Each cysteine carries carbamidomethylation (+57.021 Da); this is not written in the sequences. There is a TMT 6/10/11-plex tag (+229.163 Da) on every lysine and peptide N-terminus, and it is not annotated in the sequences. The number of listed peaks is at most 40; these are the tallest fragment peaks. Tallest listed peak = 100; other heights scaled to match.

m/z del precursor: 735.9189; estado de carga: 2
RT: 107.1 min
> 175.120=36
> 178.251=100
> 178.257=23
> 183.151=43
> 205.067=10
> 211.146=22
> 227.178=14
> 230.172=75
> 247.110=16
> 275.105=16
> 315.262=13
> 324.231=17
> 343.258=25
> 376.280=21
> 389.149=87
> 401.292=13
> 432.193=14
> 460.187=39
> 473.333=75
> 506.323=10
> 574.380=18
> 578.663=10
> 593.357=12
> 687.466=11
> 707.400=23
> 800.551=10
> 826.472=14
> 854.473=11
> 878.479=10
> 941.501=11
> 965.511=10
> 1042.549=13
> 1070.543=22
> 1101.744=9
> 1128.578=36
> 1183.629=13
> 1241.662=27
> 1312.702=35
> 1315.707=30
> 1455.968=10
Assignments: 175.120: y1+, 230.172: whole tag, 315.262: a1+, 343.258: b1+, 401.292: y3+, 506.323: b2+, 593.357: b3+, 707.400: b4+, 826.472: a5+, 854.473: b5+, 878.479: y7+, 941.501: b6+, 965.511: y8+, 1042.549: a7+, 1070.543: b7+, 1128.578: y9+, 1183.629: b8+
Match: LYSNFSELLR
P(correct): 0.99
PTMs: only the fixed ones; Elemental formula: C65[13C]4H108N15[15N]O19; Mass error: +10.3 ppm; Share of listed intensity explained: 35%; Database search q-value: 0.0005; Protein match: Addiction module antitoxin, RelB/DinJ family (Dhaf_3573, B8FQC9); Taxon: Desulfitobacterium hafniense; Order taken from the database: none

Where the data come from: The sample was sourced from Desulfitobacterium hafniense DCB-2. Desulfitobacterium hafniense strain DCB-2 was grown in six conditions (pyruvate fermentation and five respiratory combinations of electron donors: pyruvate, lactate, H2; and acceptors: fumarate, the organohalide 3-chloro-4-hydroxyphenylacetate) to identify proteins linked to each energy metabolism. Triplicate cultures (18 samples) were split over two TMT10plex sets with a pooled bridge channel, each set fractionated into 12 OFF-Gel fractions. The sample: strain: DCB-2; material: cells; extract: OFF-Gel peptide fraction; fraction: 05. enzyme=trypsin. Precursors were fragmented using HCD; instrument: Orbitrap Fusion Lumos.